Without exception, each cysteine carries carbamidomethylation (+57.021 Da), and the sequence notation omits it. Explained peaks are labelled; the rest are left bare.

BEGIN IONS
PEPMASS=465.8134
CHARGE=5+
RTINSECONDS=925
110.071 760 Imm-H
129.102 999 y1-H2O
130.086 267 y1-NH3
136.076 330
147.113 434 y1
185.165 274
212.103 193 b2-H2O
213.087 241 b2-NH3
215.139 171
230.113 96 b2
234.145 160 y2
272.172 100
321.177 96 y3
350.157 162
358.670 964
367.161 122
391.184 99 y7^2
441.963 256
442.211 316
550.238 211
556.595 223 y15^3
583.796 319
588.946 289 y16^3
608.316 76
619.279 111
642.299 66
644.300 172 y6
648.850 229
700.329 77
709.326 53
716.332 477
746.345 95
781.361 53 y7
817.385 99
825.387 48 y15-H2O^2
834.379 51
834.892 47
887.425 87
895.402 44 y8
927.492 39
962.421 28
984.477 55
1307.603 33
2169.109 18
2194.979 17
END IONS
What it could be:
1) QTESDPDADRTTLNHADHSSK	90%
Molecular formula: C92H145N31O40 | Calculated monoisotopic mass: 2324.0265 Da | Matched intensity: 46% | Bonds covered: 9 of 20 | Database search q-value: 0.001 | Source protein: EH domain-binding protein 1 (EHBP1, Q8NDI1) | Precursor neutral mass: 2324.031 Da | Residues whose order the peaks leave open: Q1-T2, E3-D5, D7-L13, A16-H18

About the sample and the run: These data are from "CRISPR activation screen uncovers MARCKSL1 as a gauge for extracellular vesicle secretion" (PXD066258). The sample material stems from Homo sapiens. Digestion was done with trypsin. Fragmentation mode: HCD.